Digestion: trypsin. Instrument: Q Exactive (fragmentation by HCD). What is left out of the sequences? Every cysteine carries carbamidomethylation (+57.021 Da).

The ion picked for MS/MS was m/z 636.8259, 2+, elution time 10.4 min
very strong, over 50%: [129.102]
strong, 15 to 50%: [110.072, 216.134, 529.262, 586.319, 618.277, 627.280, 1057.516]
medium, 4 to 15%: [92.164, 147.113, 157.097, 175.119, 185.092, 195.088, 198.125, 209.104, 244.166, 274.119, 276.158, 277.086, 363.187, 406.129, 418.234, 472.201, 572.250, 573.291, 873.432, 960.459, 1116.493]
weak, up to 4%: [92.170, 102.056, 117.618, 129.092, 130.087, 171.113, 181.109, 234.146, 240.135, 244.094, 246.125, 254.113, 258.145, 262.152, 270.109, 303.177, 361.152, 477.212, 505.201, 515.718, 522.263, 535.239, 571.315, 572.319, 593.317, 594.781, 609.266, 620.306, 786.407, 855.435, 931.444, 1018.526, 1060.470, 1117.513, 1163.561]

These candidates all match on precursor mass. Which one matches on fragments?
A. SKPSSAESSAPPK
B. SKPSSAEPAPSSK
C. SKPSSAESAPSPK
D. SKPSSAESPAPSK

The peptide is SKPSSAEPAPSSK (B).

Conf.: confident
Peak annotations: 129.102 [y1-H2O] | 1057.516 [y11] | 529.262 [y11^2] | 216.134 [b2] | 586.319 [y6] | 147.113 [y1] | 418.234 [y4] | 960.459 [y10] | 198.125 [b2-H2O] | 873.432 [y9] | 472.201 [int PSSAE] | 130.087 [y1-NH3] | 234.146 [y2] | 102.056 [imm. E] | 786.407 [y8] | 593.317 [y12^2] | 855.435 [b9]